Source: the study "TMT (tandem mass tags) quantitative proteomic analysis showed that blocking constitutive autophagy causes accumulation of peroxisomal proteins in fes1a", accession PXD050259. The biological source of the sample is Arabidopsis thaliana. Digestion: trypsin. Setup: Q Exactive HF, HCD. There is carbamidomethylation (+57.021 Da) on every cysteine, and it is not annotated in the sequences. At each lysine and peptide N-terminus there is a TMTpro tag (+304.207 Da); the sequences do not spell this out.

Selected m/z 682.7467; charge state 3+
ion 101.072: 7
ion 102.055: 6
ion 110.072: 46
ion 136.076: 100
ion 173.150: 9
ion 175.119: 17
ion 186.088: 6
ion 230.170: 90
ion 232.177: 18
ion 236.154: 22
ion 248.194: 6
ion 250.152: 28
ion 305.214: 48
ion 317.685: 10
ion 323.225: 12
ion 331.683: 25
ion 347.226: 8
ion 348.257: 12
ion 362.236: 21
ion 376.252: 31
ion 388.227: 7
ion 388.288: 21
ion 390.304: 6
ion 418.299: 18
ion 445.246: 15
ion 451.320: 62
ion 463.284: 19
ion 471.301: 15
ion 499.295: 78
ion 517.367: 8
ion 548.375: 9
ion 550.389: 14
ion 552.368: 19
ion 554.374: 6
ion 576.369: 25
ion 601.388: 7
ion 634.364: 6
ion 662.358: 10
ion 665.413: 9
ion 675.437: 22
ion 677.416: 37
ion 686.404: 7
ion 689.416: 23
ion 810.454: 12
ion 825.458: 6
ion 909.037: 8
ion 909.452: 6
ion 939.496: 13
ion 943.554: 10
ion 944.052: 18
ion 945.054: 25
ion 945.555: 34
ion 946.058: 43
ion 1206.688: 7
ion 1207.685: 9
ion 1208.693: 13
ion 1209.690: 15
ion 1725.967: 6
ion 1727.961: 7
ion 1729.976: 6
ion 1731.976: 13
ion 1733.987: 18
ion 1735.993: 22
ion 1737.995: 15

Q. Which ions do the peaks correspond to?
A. y1+ +K 451.320, y2+ +T 552.368, y4+ +EE 810.454, y5+ +E 939.496, y6++ +K 686.404, b1+ +A 376.252, b2+ +S 463.284, b3+ +L 576.369, b4+ +V 675.437, b5++ +K 554.374, a1+ 348.257, a3+ 548.375, immonium E 102.055, cleaved tag 305.214

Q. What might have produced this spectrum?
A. ASLVKEEETK (confidence 99%)

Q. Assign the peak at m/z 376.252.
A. The ion at m/z 376.252 is b1+, corresponding to the first residue (A), charge 1+.